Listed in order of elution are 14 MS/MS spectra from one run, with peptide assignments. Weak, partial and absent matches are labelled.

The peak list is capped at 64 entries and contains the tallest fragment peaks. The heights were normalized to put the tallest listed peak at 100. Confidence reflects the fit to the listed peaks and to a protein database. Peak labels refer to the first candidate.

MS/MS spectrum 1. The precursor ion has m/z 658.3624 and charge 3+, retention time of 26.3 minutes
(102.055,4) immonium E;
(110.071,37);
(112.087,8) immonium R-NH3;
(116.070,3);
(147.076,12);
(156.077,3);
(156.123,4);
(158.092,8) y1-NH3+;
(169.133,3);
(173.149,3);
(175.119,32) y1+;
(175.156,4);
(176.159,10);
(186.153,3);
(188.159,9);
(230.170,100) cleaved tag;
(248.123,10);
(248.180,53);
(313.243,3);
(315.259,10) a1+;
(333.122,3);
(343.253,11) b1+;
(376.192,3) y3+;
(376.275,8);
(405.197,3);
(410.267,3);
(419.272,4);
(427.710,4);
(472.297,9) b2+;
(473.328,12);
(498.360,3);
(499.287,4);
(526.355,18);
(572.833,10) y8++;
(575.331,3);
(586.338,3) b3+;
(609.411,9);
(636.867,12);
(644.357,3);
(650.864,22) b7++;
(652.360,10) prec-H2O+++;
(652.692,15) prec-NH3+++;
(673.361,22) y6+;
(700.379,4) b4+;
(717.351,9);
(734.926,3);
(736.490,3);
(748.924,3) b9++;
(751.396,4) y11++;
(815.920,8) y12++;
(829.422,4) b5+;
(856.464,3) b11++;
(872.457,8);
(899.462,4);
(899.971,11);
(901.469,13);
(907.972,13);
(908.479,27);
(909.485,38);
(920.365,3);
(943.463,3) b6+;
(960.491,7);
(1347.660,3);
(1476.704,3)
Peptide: [TMT6plex]-LENNENK[TMT6plex]PVTNSR
Probability correct: 99%
Lower-ranked matches: none

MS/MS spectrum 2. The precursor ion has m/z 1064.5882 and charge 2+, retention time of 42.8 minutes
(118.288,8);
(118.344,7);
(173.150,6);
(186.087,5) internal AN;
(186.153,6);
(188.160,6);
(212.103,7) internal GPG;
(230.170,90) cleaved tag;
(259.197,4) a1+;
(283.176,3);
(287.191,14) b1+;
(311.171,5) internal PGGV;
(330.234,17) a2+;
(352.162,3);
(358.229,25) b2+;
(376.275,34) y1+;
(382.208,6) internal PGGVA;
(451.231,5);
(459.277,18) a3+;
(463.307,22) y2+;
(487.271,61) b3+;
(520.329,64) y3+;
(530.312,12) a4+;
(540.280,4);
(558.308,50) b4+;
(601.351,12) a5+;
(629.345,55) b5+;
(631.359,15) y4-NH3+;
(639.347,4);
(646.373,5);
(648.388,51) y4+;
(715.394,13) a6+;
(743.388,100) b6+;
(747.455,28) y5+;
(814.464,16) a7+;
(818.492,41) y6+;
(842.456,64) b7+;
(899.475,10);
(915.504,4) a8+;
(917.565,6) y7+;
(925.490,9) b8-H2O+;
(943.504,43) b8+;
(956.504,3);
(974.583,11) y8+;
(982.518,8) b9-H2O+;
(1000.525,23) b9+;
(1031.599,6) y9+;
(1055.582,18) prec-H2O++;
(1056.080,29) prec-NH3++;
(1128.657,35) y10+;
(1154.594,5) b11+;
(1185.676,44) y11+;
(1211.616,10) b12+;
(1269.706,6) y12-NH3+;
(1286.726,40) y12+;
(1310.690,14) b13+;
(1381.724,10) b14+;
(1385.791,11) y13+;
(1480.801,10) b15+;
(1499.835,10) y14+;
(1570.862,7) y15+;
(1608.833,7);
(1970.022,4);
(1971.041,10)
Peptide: [TMT6plex]-GAEAANVTGPGGVAVQGSK[TMT6plex]
Probability correct: 99%
Lower-ranked matches: none

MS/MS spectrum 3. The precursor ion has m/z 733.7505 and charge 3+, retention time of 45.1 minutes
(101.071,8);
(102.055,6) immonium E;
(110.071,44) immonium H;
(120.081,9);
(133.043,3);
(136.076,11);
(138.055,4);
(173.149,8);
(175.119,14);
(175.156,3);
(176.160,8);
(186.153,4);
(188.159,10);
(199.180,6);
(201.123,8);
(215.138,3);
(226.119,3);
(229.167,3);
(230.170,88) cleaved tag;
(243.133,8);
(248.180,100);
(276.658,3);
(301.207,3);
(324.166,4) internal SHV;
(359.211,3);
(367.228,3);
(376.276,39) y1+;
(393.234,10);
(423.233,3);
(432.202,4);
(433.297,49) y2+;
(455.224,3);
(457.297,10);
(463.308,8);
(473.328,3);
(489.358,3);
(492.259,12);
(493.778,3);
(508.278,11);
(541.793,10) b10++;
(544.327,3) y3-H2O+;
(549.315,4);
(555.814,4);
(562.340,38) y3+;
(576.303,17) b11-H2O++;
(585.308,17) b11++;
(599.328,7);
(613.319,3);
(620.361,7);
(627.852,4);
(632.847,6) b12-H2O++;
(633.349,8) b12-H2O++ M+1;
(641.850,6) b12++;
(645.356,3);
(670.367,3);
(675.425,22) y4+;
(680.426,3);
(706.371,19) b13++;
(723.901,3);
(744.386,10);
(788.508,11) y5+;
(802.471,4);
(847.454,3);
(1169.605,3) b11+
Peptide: [TMT6plex]-VSHVSTGGGASLELLEGK[TMT6plex]
Probability correct: 90%
Lower-ranked matches: none

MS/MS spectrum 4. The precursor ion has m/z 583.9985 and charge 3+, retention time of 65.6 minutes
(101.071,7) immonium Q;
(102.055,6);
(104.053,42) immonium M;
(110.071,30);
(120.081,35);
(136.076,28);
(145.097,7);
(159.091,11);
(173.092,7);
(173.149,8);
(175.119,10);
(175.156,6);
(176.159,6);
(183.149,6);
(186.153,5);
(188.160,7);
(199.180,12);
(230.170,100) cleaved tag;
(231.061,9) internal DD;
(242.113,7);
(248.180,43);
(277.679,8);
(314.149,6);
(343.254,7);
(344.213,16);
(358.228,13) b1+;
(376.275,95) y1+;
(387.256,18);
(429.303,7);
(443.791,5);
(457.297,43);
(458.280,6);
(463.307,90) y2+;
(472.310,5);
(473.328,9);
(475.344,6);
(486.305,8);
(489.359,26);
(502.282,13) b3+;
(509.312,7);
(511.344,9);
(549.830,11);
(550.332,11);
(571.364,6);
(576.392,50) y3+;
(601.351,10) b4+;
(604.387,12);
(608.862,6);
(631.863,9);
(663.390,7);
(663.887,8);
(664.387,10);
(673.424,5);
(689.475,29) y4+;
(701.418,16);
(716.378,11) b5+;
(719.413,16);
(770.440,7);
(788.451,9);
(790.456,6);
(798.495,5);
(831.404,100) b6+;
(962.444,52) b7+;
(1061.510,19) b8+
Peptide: [TMT6plex]-QSGVDDMVLLSK[TMT6plex]
Probability correct: 99%
Lower-ranked matches: none
Another precursor seems to contribute: [TMT6plex]-NLPFSATADDLK[TMT6plex], 3+, precursor 584.00. Ions: 457.30 is b2+, 489.36 is y2+, 604.39 is y3+, 701.42 is b4+, 719.41 is y4+, 788.45 is b5+, 790.46 is y5+

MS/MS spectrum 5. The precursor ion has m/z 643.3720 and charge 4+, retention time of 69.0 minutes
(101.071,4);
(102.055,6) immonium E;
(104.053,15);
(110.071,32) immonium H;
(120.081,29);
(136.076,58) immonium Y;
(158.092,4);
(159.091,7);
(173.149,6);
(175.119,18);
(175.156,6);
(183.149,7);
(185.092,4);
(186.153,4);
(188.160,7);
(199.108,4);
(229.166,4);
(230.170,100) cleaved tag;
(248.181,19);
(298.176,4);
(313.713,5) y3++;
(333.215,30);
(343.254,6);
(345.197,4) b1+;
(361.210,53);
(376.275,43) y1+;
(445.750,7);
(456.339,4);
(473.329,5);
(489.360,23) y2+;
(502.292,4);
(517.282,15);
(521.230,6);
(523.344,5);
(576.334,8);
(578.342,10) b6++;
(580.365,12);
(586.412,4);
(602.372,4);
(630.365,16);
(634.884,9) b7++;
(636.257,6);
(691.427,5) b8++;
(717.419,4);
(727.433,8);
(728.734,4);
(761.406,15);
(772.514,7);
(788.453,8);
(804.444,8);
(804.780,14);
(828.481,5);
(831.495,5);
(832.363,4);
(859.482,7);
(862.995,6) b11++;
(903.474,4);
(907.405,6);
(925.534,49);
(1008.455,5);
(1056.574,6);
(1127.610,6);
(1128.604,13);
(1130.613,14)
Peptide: [TMT6plex]-DLK[TMT6plex]PENILLDDYGHIK[TMT6plex]
Probability correct: 80%
Lower-ranked matches: something unlisted 20%
Another precursor seems to contribute: [TMT6plex]-MPTFGFK[TMT6plex], 2+, precursor 643.37. Ions: 523.34 is y2+, 580.37 is y3+, 727.43 is y4+, 828.48 is y5+, 925.53 is y6+

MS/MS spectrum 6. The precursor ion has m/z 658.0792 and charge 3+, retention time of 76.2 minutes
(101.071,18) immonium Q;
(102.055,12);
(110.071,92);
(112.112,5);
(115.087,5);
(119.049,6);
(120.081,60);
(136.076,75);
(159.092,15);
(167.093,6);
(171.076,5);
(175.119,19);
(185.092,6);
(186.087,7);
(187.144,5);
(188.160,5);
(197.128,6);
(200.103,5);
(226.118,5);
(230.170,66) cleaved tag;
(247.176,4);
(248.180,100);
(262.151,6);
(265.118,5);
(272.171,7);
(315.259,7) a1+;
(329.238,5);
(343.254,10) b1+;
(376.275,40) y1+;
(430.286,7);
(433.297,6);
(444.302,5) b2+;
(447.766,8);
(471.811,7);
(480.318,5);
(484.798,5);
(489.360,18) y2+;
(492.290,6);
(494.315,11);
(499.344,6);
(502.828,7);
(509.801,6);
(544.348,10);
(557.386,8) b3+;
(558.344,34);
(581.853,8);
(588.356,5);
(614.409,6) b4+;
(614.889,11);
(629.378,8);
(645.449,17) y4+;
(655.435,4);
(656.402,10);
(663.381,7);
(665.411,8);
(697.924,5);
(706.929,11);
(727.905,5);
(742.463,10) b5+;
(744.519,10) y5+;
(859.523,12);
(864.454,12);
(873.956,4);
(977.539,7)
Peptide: [TMT6plex]-LTIGQSTAQVVGVLK[TMT6plex]
Probability correct: 90%
Lower-ranked matches: none

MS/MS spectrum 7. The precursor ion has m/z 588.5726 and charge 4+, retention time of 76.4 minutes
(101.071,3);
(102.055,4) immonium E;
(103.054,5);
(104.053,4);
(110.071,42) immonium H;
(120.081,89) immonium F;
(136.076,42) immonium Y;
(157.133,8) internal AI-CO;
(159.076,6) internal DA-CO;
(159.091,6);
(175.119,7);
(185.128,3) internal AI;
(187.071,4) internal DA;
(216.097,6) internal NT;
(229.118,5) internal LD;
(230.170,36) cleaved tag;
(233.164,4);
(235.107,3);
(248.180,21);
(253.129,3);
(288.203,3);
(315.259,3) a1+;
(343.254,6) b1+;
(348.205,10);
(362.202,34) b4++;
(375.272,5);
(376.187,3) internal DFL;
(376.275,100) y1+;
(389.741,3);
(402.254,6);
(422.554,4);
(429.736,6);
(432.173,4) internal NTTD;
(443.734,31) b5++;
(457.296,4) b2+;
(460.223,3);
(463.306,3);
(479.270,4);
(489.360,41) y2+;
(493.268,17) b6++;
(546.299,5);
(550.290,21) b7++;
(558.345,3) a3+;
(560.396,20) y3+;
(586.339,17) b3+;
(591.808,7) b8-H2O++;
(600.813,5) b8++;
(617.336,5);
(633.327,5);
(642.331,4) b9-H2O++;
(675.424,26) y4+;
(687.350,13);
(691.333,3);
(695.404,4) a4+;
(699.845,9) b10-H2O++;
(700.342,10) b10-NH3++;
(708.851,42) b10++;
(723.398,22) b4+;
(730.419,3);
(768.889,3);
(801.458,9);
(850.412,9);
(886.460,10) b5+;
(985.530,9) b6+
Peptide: [TMT6plex]-LNEHYVNTTDFLDAIK[TMT6plex]
Probability correct: 99%
Lower-ranked matches: none
Another precursor seems to contribute: [TMT6plex]-DDINYIALASNAVR, 3+, precursor 588.65. Ions: 175.12 is y1+, 460.22 is b2+, 546.30 is y5+, 617.34 is y6+, 687.35 is b4+, 730.42 is y7+, 801.46 is y8+, 850.41 is b5+

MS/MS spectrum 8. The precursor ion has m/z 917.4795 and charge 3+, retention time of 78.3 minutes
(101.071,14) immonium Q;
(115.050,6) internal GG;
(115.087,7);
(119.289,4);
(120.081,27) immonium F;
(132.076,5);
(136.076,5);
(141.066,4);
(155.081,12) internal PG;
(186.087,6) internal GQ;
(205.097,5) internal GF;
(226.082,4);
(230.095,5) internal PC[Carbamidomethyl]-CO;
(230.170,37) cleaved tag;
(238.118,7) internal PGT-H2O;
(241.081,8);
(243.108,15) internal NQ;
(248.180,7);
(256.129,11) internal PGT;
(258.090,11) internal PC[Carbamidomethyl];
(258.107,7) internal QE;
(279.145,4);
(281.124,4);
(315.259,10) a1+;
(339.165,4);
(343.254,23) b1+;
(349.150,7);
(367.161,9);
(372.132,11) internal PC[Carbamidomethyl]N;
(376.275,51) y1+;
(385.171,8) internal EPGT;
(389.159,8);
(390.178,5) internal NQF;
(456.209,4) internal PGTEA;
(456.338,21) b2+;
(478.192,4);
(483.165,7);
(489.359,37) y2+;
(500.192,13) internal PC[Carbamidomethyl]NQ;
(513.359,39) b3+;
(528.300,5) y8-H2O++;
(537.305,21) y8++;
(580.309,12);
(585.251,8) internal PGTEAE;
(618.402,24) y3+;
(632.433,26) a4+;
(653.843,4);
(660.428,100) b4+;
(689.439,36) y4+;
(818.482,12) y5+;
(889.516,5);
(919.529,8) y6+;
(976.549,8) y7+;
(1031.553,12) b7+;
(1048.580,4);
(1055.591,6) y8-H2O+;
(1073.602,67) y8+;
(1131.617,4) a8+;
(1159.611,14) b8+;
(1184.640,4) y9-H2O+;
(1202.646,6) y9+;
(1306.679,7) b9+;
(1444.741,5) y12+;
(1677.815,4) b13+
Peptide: [TMT6plex]-ILGFPC[Carbamidomethyl]NQFGGQEPGTEAEIK[TMT6plex]
Probability correct: 99%
Lower-ranked matches: none

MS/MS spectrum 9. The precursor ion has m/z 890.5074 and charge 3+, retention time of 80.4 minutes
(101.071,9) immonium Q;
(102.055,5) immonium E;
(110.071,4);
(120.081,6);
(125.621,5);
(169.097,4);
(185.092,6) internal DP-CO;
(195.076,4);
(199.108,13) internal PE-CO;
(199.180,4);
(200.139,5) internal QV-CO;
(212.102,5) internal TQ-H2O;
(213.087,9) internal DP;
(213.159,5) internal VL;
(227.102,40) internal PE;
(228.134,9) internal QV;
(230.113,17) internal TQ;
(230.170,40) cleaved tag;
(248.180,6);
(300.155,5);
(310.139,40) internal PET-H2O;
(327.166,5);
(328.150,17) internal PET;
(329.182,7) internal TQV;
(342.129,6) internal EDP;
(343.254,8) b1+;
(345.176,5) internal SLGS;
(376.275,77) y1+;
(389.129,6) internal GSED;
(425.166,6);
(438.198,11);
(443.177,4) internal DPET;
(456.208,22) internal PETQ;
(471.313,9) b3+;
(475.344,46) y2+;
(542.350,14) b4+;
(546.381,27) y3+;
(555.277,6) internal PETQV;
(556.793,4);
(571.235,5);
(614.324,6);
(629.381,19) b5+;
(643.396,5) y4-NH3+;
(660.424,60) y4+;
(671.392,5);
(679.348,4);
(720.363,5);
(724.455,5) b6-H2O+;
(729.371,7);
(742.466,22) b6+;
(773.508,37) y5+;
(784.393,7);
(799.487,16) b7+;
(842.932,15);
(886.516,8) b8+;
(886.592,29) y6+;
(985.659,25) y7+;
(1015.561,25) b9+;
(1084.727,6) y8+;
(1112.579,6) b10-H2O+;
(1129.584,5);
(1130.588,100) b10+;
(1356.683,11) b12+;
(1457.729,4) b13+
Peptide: [TMT6plex]-LGAASLGSEDPETQVVLINAVK[TMT6plex]
Probability correct: 99%
Lower-ranked matches: none

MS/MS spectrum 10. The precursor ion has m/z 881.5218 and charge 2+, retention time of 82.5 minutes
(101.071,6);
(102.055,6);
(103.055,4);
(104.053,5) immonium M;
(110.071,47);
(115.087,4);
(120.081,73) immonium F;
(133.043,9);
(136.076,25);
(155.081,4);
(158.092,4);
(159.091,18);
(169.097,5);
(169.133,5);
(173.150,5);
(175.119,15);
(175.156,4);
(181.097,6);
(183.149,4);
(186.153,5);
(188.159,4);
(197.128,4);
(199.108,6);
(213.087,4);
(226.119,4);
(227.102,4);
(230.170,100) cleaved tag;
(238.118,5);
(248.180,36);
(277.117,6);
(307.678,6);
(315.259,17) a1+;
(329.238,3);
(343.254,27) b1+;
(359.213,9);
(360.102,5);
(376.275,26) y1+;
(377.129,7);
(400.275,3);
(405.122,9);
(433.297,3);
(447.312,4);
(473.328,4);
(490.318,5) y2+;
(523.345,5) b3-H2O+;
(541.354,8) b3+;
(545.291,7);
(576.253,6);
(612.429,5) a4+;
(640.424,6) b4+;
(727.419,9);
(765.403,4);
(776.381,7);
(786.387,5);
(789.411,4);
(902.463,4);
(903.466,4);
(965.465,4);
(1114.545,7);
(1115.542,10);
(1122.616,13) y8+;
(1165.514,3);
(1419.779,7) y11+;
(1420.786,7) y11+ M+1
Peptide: [TMT6plex]-LPTVPLSGMFNK[TMT6plex]
Probability correct: 90%
Lower-ranked matches: none

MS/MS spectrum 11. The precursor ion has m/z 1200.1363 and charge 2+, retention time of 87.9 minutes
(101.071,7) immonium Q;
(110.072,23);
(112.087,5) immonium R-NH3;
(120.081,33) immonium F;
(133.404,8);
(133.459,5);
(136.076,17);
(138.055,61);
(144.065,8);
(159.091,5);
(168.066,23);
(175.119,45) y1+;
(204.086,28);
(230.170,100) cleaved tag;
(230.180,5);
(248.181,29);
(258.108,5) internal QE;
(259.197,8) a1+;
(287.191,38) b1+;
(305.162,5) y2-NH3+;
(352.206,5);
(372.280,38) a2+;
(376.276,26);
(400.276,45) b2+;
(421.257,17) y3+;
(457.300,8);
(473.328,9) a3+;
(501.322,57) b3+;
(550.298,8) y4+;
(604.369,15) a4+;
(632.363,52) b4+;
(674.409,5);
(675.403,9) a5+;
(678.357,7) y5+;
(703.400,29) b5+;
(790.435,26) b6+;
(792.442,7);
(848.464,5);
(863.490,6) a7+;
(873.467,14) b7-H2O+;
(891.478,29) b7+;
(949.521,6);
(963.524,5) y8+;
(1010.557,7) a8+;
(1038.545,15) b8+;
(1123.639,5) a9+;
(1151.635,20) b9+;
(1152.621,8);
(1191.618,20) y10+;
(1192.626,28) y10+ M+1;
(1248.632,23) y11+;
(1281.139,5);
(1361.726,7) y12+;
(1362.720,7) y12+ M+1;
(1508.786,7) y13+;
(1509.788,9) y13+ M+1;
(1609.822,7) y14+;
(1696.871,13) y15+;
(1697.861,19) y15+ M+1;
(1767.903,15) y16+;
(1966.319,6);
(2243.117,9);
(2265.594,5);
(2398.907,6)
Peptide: [TMT6plex]-GLTMASTFIGNNTAIQEVFR
Probability correct: 99%
Lower-ranked matches: none

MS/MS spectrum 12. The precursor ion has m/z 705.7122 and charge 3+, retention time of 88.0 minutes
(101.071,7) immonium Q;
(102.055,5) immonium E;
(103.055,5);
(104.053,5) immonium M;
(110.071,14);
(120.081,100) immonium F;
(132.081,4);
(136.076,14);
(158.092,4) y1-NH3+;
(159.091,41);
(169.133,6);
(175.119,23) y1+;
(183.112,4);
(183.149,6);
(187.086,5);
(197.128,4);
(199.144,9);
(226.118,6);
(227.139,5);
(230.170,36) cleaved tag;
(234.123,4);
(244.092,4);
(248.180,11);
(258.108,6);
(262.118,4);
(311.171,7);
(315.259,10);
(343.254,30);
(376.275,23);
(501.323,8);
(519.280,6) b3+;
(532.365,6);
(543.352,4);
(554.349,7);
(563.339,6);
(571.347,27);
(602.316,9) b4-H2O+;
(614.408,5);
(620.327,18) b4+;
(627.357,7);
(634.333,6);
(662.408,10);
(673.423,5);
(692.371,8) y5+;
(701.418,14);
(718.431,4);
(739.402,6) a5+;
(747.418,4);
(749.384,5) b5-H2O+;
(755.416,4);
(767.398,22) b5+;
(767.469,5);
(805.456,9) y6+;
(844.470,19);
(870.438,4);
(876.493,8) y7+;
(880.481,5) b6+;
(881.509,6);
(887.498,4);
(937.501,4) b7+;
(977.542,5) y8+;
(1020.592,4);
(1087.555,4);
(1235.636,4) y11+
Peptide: [TMT6plex]-MSATFIGNSTAIQELFR
Probability correct: 90%
Lower-ranked matches: none

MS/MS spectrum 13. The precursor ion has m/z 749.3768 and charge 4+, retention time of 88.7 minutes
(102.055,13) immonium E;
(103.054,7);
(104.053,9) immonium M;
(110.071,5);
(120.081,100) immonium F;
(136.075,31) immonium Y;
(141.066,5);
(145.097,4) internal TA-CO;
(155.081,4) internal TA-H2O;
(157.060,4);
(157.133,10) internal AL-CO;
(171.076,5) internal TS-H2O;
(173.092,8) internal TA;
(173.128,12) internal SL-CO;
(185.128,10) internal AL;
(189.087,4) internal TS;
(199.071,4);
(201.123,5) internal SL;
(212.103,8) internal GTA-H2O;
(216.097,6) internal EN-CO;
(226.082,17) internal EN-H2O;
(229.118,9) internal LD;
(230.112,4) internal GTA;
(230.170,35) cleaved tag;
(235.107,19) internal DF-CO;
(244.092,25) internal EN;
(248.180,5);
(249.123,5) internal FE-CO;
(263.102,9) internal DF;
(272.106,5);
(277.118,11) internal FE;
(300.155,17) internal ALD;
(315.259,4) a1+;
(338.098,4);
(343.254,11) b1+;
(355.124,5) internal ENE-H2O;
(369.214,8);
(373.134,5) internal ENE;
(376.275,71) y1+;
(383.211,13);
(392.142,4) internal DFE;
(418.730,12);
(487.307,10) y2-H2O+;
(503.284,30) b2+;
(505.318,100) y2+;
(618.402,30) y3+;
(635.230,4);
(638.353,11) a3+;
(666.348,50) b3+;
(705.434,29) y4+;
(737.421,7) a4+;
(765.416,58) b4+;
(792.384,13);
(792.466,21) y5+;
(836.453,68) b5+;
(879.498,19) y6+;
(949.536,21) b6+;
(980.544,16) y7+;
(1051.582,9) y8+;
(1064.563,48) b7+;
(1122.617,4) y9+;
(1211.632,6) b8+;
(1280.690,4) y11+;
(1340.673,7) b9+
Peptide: [TMT6plex]-LC[Carbamidomethyl]YVALDFENEMGTAATSSSLEK[TMT6plex]
Probability correct: 99%
Lower-ranked matches: none

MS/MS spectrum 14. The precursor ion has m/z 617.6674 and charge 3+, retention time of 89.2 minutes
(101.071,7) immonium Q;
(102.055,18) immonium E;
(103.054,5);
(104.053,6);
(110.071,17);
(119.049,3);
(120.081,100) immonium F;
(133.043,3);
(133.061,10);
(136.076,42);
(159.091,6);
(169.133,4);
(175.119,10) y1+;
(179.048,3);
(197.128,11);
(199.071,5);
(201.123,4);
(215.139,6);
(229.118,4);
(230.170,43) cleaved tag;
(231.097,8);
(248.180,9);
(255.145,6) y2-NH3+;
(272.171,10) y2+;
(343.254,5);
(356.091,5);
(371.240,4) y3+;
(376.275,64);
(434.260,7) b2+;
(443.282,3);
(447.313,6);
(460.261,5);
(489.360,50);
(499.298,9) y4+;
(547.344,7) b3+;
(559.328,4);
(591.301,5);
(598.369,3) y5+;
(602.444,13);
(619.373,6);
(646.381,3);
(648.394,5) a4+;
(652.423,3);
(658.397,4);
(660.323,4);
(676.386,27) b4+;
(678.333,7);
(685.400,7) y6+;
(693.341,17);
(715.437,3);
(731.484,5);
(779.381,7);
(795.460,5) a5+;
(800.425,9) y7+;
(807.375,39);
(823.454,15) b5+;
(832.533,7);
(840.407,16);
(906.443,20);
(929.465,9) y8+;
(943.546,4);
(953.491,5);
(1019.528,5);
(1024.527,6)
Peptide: [TMT6plex]-GFLEFVEDSVQVPR
Probability correct: 99%
Lower-ranked matches: none

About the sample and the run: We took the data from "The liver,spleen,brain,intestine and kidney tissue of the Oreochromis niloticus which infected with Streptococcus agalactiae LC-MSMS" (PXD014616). The sample was sourced from Oreochromis niloticus niloticus. Experimental condition: fraction: 10. The protease here was trypsin. Setup: Q Exactive, HCD.